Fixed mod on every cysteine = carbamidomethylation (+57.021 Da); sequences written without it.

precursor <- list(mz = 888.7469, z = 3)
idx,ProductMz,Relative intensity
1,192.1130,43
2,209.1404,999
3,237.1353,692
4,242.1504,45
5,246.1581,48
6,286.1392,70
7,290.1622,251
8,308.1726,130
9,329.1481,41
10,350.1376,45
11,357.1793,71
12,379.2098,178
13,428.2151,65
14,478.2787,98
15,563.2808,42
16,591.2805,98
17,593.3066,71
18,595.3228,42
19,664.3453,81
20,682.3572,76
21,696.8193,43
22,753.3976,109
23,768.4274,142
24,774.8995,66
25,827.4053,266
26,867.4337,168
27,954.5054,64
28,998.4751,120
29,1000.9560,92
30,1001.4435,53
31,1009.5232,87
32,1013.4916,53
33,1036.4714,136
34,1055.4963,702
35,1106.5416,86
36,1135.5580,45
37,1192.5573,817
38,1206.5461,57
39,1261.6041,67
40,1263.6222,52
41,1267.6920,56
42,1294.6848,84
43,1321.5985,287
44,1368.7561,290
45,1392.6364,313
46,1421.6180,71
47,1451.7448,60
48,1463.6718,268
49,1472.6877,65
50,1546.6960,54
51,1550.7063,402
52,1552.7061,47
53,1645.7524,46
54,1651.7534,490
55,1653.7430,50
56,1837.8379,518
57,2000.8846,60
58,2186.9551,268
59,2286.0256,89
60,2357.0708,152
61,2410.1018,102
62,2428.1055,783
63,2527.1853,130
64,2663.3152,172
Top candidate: HVAAVDAYWTSAAEHGMNASTFTAR
How sure: 99%
Modified residues: none; Elemental formula: C116H170N34O37S; Calculated mass: 2663.2187 Da; Matched intensity: 83%; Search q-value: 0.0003; Protein match: citrate synthase (unknown stereospecificity) (citA3, A0ABY3Z0Q5); Species: Streptomyces rimosus
Matched peaks:
* 246.1581 = y(2)
* 595.3228 = y(5)
* 682.3572 = y(6)
* 753.3976 = y(7)
* 867.4337 = y(8)
* 998.4751 = y(9)
* 1055.4963 = y(10)
* 1192.5573 = y(11)
* 1321.5985 = y(12)
* 1392.6364 = y(13)
* 696.8193 = y(13)^2
* 1463.6718 = y(14)
* 1550.7063 = y(15)
* 1651.7534 = y(16)
* 1837.8379 = y(17)
* 2000.8846 = y(18)
* 1000.9560 = y(18)^2
* 1036.4714 = y(19)^2
* 2186.9551 = y(20)
* 2286.0256 = y(21)
* 2357.0708 = y(22)
* 2428.1055 = y(23)
* 2527.1853 = y(24)
* 237.1353 = b(2)
* 308.1726 = b(3)
* 379.2098 = b(4)
* 478.2787 = b(5)
* 593.3066 = b(6)
* 664.3453 = b(7)
* 827.4053 = b(8)
* 1013.4916 = b(9)
* 1472.6877 = b(14)
* 2410.1018 = y(23)-H2O
* 290.1622 = b(3)-H2O
* 209.1404 = a(2)
* 242.1504 = internal-VAA
* 286.1392 = internal-AVD
* 350.1376 = internal-DAY
* 357.1793 = internal-AAVD

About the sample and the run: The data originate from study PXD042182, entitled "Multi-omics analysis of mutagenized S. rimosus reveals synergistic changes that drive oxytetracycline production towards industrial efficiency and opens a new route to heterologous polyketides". The biological material was derived from Streptomyces rimosus subsp. rimosus. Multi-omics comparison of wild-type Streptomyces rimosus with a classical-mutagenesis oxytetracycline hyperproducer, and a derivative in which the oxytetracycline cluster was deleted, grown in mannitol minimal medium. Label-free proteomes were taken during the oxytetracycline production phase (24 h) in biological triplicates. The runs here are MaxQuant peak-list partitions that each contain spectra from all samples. Experimental condition: material: cells. Proteins were subjected to digestion with trypsin. Measured on Q Exactive HF. Multiply charged fragments may be listed at their singly charged m/z, since the data were charge-deconvoluted.